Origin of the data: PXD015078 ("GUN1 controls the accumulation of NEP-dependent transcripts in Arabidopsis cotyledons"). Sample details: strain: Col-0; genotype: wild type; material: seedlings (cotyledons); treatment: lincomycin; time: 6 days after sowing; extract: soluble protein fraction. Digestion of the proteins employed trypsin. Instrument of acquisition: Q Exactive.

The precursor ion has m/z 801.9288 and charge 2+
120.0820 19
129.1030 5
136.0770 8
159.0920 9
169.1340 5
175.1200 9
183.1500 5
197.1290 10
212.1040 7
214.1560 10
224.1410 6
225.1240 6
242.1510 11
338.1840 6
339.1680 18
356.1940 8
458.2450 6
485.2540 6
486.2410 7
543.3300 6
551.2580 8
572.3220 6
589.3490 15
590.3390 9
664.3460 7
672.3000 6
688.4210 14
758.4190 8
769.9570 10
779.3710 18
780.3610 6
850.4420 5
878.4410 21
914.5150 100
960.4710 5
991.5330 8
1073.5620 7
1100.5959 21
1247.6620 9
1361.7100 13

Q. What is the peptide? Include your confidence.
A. QLNFWPEVPLGFR (0.99)

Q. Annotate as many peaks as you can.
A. 175.1200 (y1), 589.3490 (y5), 688.4210 (y6), 914.5150 (y8), 1100.5959 (y9), 1247.6620 (y10), 1361.7100 (y11), 242.1510 (b2), 356.1940 (b3), 572.3220 (y5-17), 224.1410 (b2-18), 225.1240 (b2-17), 338.1840 (b3-18), 339.1680 (b3-17), 485.2540 (b4-18), 486.2410 (b4-17), 214.1560 (a2), 169.1340 (int. VP-28), 197.1290 (int. VP), 120.0820 (immonium F), 159.0920 (immonium W)

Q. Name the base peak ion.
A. The peak at m/z 914.5150 is y8: the last 8 residues (PEVPLGFR), charge 1+.

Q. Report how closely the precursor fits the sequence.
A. m/z calculated: 801.9250. Resulting error: +4.7 ppm.